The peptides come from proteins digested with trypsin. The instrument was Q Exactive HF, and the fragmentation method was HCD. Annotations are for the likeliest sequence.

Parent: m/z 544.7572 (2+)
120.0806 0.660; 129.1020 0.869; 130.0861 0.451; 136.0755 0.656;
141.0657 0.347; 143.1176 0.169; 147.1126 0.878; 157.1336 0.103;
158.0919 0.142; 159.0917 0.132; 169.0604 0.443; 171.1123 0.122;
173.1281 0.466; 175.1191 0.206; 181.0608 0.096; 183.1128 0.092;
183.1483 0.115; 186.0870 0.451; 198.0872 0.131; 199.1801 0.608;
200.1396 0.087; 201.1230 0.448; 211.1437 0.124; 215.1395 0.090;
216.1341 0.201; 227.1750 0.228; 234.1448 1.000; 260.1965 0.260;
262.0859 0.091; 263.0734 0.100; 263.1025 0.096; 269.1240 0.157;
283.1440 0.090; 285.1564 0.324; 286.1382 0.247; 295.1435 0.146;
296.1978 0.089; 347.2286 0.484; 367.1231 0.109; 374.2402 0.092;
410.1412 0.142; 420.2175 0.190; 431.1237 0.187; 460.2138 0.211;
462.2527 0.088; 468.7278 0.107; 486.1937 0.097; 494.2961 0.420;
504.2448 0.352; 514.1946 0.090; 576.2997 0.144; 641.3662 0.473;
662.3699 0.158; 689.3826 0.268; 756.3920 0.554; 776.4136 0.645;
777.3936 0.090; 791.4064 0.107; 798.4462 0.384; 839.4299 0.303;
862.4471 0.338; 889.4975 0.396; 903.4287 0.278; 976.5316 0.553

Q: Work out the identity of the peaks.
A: 147.1126 -> y1 +K, 234.1448 -> y2 +S, 347.2286 -> y3 +L, 494.2961 -> y4 +F, 641.3662 -> y5 +F, 756.3920 -> y6 +D, 903.4287 -> y7 +M[Oxidation], 186.0870 -> b2 +AN, 129.1020 -> y1-18, 130.0861 -> y1-17, 216.1341 -> y2-18, 839.4299 -> y7-64, 169.0604 -> b2-17, 269.1240 -> b3-64, 431.1237 -> b4-17, 158.0919 -> a2, 120.0806 -> imm(F)

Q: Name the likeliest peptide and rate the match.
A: ANM[Oxidation]DFFLSK - 0.99